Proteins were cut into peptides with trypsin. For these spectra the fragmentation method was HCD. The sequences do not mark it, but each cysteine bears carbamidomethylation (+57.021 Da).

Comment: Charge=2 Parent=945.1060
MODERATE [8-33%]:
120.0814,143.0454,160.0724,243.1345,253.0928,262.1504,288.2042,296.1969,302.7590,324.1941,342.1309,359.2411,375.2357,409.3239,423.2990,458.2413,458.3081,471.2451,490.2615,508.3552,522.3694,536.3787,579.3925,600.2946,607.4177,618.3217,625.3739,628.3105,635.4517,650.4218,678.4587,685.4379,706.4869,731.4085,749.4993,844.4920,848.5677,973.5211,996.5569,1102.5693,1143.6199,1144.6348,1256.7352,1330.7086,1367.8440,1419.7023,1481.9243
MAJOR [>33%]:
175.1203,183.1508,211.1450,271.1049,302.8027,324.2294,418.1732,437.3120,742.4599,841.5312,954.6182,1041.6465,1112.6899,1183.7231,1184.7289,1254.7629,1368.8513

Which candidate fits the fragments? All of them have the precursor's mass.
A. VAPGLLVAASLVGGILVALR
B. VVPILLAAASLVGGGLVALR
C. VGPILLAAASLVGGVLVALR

Chosen: B (VVPILLAAASLVGGGLVALR). Matching the b and y ions to the spectrum gives 5 for A, 18 for B and 4 for C.

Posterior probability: 99%
Matched peaks: 175.1203 y1, 288.2042 y2, 296.1969 b3, 324.2294 PIL internal, 359.2411 y3, 423.2990 VPIL internal, 437.3120 PILL internal, 458.3081 y4, 508.3552 PILLA internal, 522.3694 b5, 579.3925 PILLAA internal, 635.4517 b6, 685.4379 y7, 706.4869 b7, 742.4599 y8, 841.5312 y9, 848.5677 b9, 954.6182 y10, 1041.6465 y11, 1112.6899 y12, 1183.7231 y13, 1184.7289 y13 iso1, 1254.7629 y14, 1367.8440 y15